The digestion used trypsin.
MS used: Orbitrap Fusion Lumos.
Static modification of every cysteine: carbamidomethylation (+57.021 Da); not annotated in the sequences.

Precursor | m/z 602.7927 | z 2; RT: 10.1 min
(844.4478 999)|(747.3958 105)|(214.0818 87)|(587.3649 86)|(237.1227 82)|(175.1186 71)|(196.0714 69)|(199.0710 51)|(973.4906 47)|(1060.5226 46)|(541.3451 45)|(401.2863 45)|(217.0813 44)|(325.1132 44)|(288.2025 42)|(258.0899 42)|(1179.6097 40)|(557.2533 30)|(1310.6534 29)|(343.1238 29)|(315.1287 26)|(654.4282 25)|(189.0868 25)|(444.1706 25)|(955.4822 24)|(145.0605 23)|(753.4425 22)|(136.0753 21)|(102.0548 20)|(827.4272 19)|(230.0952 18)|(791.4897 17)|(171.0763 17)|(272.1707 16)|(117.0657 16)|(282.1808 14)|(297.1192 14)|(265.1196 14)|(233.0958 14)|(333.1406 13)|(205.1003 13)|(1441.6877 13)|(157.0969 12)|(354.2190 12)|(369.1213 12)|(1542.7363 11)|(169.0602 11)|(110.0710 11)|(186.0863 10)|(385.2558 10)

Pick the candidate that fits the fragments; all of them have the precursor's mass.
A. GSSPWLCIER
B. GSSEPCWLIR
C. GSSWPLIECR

B. Matched b and y ions per candidate: 4 for A, 9 for B and 4 for C.

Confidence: firm
Fragment ions: 175.1186 -> y1 | 288.2025 -> y2 | 401.2863 -> y3 | 587.3649 -> y4 | 747.3958 -> y5 | 844.4478 -> y6 | 973.4906 -> y7 | 1060.5226 -> y8 | 145.0605 -> b2 | 827.4272 -> y6-NH3 | 955.4822 -> y7-H2O | 214.0818 -> b3-H2O | 343.1238 -> b4-H2O | 117.0657 -> a2 | 189.0868 -> SE-CO internal | 199.0710 -> SE-H2O internal | 217.0813 -> SE internal | 230.0952 -> PC-CO internal | 258.0899 -> PC internal | 444.1706 -> PCW internal | 557.2533 -> PCWL internal | 102.0548 -> immonium E
Further peaks fit a co-eluting peptide: TYTMMGSEDHLGVIPR (3+), giving 265.1196 -> b2 | 272.1707 -> y2 | 385.2558 -> y3 | 541.3451 -> y5 | 654.4282 -> y6 | 791.4897 -> y7 | 1179.6097 -> y11 | 1310.6534 -> y12 | 1441.6877 -> y13 | 1542.7363 -> y14